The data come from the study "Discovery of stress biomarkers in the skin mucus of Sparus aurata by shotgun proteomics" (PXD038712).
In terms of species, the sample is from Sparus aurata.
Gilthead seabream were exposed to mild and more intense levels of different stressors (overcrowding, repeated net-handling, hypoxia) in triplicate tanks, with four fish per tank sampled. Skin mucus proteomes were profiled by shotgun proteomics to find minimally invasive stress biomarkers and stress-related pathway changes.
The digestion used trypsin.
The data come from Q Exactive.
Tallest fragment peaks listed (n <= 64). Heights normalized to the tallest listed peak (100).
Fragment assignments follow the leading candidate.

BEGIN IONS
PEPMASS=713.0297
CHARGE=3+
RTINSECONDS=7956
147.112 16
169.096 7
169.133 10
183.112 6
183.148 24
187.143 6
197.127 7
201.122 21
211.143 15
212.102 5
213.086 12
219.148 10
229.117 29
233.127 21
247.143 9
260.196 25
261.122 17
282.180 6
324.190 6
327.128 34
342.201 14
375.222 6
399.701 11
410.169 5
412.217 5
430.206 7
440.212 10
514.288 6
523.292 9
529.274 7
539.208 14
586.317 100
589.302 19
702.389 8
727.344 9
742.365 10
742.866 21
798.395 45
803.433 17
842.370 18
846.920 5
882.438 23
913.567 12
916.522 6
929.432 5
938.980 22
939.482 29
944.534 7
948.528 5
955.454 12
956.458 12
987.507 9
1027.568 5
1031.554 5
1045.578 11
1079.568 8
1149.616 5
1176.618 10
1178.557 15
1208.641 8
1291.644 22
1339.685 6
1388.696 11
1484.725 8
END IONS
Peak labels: {"147.112": "y1", "233.127": "a2", "260.196": "y2", "261.122": "b2", "282.180": "int PLA", "327.128": "int DPN", "375.222": "y3", "399.701": "y7++", "440.212": "int PNDL", "539.208": "int PDPND", "586.317": "y5", "798.395": "y7", "846.920": "y14++", "882.438": "y15++", "929.432": "y8", "938.980": "y16++", "939.482": "y16++ M+1", "944.534": "b8", "987.507": "y17++", "1208.641": "b10", "1339.685": "b11"}
ID: YPLAVRPFYTMPDPNDLK
Confidence: 0.65
Next best: YPLAVRPFTYMPDPNDLK [0.30]